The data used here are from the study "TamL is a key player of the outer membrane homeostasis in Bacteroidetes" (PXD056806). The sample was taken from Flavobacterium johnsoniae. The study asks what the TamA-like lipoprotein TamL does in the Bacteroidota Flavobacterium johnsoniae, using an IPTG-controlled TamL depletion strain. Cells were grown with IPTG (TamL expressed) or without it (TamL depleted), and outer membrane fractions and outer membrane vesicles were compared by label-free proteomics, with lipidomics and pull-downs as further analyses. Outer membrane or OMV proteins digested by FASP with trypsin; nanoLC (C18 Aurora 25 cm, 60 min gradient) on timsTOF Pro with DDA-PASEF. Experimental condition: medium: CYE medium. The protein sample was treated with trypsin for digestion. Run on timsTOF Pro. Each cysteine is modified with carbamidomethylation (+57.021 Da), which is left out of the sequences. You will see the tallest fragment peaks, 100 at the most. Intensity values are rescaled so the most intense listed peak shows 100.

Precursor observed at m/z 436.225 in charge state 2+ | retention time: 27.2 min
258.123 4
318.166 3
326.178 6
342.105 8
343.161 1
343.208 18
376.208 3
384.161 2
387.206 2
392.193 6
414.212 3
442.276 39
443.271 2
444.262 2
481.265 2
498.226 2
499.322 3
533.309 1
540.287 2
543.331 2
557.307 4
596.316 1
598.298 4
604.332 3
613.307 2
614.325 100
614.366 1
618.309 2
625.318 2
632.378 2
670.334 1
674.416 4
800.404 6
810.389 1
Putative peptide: AWGDVPAR
Probability correct: 0.99
Modifications: none; Molecular formula: C39H58N12O11; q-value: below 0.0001; Protein: Starch-binding associating with outer membrane (SAMN05444388_103165, A0A1M5KPU8); Species: Flavobacterium johnsoniae
Annotation: 343.208: y3, 442.276: y4, 557.307: y5, 614.325: y6, 800.404: y7, 258.123: b2, 326.178: y3-NH3, 596.316: y6-H2O, 392.193: y7-NH3++